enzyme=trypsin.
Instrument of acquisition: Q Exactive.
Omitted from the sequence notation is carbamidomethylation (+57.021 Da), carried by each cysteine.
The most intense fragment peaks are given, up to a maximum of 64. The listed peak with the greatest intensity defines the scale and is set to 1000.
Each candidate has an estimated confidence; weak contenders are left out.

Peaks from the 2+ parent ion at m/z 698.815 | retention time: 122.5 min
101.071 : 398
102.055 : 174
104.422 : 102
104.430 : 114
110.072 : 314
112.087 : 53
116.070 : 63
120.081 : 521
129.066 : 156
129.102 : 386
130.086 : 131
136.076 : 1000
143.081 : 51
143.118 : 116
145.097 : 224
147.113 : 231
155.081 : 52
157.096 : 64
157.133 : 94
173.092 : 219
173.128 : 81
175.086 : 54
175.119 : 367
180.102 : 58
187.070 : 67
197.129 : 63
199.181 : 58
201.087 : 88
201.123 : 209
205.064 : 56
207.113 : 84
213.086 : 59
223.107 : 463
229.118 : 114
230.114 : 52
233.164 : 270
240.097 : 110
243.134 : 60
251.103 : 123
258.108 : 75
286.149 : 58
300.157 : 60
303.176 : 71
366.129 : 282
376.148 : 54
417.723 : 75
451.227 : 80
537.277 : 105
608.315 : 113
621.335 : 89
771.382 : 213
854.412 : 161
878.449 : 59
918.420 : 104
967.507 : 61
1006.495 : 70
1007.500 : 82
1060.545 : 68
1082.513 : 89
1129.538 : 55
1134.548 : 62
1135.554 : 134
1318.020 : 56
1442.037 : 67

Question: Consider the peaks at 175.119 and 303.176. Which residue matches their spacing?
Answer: The gap comes to 128.057. The residue that fits is glutamine (Q), residue mass 128.059.

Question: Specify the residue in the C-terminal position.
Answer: That is arginine (R).

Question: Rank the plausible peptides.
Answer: SYDIM[Oxidation]YAAYQR
How sure: very strong

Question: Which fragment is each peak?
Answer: 101.071 (immonium Q); 112.087 (immonium R-NH3); 136.076 (immonium Y); 175.119 (y1+); 223.107 (a2+); 251.103 (b2+); 286.149 (y2-NH3+); 303.176 (y2+); 366.129 (b3+); 537.277 (y4+); 608.315 (y5+); 771.382 (y6+); 854.412 (y7-CH4SO+); 918.420 (y7+)
Another precursor seems to contribute: FIQEQQAVFER, 2+, precursor 697.86. Ions: 451.227 (y3+); 621.335 (y5+); 1006.495 (y8+); 1134.548 (y9+)